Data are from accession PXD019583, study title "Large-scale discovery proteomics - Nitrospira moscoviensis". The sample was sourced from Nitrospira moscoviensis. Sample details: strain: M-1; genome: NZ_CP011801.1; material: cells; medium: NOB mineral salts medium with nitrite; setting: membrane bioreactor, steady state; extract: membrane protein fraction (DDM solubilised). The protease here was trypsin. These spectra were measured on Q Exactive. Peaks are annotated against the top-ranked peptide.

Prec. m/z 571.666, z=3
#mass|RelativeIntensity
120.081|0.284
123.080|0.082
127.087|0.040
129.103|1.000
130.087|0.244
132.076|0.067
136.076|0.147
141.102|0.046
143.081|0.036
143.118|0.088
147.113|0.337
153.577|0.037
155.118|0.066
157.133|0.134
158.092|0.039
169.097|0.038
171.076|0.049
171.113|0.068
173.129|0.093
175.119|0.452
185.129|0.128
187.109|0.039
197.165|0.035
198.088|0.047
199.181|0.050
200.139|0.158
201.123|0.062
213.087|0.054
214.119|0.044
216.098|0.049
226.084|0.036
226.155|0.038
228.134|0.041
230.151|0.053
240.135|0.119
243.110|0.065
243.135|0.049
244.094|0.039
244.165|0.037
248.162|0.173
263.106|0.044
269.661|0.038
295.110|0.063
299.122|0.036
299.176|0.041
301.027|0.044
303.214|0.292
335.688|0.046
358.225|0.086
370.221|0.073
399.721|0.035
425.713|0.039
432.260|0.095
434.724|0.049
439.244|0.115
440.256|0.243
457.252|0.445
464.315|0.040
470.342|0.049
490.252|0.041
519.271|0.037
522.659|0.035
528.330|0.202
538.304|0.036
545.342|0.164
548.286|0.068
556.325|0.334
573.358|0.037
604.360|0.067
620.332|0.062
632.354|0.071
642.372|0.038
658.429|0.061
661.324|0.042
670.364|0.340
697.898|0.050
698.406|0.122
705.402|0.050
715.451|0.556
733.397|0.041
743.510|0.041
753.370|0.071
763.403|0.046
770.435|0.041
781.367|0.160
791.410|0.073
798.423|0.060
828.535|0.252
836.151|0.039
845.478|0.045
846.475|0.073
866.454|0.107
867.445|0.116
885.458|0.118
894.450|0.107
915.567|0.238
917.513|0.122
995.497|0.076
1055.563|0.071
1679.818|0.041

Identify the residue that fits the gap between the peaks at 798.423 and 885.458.
Gap: 87.035 | Match: serine (S) | Residue mass: 87.032

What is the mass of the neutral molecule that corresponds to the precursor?
It is 1711.976 Da, since (m/z − 1.00728) × 3 gives that value.

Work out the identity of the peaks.
y1 +R (175.12), y2 +K (303.21), y3 +E (432.26), y4 +L (545.34), y5 +L (658.43), y6 +G (715.45), y6²⁺ (358.23), y7 +L (828.54), y8 +S (915.57), b4 (370.22), b5 +S (457.25), b6 +V (556.33), b7 +N (670.36), b7²⁺ (335.69), b8 +Q (798.42), b8²⁺ (399.72), b9 +S (885.46), b11 +LG (1055.56), y1-NH3 (158.09), y15-NH3²⁺ (770.44), b5-H2O (439.24), b6-H2O (538.30), b6-H2O²⁺ (269.66), b9-H2O (867.45), b9-NH3²⁺ (434.72), b11-H2O²⁺ (519.27), b13-H2O²⁺ (632.35), a6 (528.33), a7 (642.37), internal AA (143.08), internal LG-CO (143.12), internal SV-H2O (169.10), internal LG (171.11), internal SL-CO (173.13), internal SV (187.11), internal QS-H2O (198.09), internal SL (201.12), internal VN (214.12), internal QS (216.10), internal NQ (243.11), internal LE (243.14)

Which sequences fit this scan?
{"RAAASVNQSLGLLEKR": "99%"}